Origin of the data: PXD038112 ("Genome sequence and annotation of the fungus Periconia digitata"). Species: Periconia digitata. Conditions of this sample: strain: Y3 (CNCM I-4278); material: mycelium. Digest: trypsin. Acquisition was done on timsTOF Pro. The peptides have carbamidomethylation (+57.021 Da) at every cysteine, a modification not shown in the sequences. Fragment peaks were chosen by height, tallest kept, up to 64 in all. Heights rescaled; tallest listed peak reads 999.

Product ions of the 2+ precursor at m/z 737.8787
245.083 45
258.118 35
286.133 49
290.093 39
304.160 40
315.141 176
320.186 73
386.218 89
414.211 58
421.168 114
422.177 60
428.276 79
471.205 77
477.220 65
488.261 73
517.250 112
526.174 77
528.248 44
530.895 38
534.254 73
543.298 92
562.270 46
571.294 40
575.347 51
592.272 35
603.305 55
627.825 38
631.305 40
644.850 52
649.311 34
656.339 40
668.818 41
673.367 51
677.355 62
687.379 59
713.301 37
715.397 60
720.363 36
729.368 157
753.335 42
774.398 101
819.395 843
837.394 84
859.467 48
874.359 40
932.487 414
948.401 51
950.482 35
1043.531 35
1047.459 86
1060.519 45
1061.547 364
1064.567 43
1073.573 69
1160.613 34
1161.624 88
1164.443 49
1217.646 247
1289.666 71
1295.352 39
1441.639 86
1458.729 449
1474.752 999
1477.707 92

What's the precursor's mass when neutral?
By the relation M = (m/z − 1.00728) × 2, M is 1473.743 Da.

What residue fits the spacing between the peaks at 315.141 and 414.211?
The gap is 99.070, which matches valine (V), residue mass 99.068.

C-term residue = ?
Lysine, i.e. K.

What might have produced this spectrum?
WAGVEIDEFPALK (0.99)

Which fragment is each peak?
258.12 b2, 315.14 b3, 386.22 a4, 414.21 b4, 428.28 y4, 575.35 y5, 644.85 y12^2, 656.34 b6, 687.38 y6-17, 729.37 precursor-17^2, 932.49 y8, 1043.53 y9-18, 1047.46 b9, 1061.55 y9, 1160.61 y10, 1217.65 y11, 1474.75 precursor

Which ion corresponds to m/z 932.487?
The ion at m/z 932.487 is y8, corresponding to the last 8 residues (IDEFPALK), charge 1+.

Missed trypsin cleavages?
None present.